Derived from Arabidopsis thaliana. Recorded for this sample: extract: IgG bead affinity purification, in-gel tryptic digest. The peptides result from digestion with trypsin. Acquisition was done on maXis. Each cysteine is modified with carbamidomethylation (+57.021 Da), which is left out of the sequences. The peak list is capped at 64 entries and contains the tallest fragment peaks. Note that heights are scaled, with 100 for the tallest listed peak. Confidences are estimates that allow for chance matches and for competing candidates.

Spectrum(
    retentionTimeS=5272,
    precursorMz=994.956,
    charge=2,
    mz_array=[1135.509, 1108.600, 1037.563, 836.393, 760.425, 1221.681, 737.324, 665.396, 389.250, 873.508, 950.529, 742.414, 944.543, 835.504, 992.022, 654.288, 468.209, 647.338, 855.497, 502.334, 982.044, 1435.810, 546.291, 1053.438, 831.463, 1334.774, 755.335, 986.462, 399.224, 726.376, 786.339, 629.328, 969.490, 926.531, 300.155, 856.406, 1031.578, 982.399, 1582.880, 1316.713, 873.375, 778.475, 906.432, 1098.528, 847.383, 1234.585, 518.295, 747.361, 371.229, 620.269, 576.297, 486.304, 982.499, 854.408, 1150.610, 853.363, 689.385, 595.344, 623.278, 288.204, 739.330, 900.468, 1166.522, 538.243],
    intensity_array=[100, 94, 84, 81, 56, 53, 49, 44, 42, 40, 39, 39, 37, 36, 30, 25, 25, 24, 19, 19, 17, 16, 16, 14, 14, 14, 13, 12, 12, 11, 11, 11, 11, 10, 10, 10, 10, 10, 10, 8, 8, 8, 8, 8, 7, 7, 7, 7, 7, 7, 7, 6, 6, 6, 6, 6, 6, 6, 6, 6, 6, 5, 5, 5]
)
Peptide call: (-17.03)-QNIEWTVPEGGGGPAYSLM - 60%
Neutral mass: 1987.897 Da
Peak labels: 468.209 is b4 | 654.288 is b5 | 737.324 is b6-H2O | 755.335 is b6 | 836.393 is b7-H2O | 854.408 is b7 | 1135.509 is y12 | 1234.585 is y13